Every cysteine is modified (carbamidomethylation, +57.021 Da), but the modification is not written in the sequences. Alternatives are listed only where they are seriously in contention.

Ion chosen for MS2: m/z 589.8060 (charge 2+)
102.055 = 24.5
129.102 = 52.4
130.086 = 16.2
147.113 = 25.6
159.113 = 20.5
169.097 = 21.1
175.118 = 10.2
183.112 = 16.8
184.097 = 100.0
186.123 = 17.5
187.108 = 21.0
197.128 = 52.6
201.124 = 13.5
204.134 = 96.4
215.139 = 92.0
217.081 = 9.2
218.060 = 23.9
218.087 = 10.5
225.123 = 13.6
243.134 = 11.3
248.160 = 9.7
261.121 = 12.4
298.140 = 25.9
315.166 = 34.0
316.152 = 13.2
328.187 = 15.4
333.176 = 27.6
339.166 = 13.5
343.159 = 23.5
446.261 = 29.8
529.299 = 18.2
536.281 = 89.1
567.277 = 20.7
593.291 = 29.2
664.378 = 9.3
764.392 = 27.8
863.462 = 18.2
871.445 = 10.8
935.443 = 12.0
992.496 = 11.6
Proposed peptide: VSEVK[Succinyl]PTYR (high)
Chemical formula: C52H83N13O18
Precursor mass error: -0.4 ppm
Explained intensity: 26%
Backbone bonds with an ion: 5 of 8
Protein's organism: Mus musculus
Neutral mass: 1177.597 Da
Order not shown by the fragments: V1-S2, P6-Y8
Fragment annotation: immonium E 102.055; a2 159.113; b2-H2O 169.097; y1 175.118; b2 187.108; b3-H2O 298.140; b3 316.152; y4 536.281; y5 764.392; y6 863.462; y7 992.496

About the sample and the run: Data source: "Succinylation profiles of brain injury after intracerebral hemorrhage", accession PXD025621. The specimen is from Mus musculus. Conditions of this sample: strain: C57BL/6; material: brain tissue; treatment: sham (saline injection); time: 3 days after surgery; extract: succinyllysine-enriched peptides. The sample was digested using trypsin. Which instrument and fragmentation? Q Exactive HF and HCD.